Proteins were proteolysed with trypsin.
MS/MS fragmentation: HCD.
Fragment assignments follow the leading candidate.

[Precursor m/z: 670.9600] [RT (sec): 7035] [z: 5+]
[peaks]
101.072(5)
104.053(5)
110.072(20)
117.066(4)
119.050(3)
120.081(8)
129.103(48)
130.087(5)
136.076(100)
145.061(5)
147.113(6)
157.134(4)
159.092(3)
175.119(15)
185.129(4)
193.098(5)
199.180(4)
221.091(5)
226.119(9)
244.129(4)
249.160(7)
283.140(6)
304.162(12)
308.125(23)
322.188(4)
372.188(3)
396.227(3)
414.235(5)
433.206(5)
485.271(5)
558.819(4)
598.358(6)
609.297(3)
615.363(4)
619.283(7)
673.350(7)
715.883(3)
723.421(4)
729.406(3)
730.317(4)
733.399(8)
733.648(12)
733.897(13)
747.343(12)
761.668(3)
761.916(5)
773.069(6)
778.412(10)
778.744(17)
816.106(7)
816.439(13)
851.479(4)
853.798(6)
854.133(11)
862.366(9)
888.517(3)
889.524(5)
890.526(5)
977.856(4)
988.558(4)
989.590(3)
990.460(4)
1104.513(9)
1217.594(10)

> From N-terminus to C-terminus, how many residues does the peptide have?
28 amino acid residues.

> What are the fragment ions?
175.119 y1 +R
304.162 y2 +E
433.206 y3 +E
619.283 y4 +W
747.343 y5 +Q
862.366 y6 +D
990.460 y7 +K
1104.513 y8 +N
1217.594 y9 +L
609.297 y9^2
673.350 y10^2 +K
778.412 y18^3
816.106 y19^3 +L
853.798 y20^3 +L
145.061 b2 +SG
308.125 b3 +Y
730.317 y5-NH3
117.066 a2
157.134 internal-LA-CO
185.129 internal-LA
193.098 internal-GY-CO
221.091 internal-GY
226.119 internal-PQ
244.129 internal-DK
372.188 internal-KDQ
414.235 internal-GDKL
723.421 internal-PQRVLE
101.072 immonium Q
110.072 immonium H
136.076 immonium Y
159.092 immonium W
778.744 y18^3+i
816.439 y19^3+i
854.133 y20^3+i

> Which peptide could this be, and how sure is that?
SGYLAGDKLLPQRVLEQHKLNKDQWEER
Assignment confidence: 99%
Also possible: none in contention

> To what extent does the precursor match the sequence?
From the calculated m/z, 670.9579, an error of +3.1 ppm follows.

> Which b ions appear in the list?
b2 and b3.

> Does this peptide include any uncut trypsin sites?
4, after K8, R13, K19 and K22.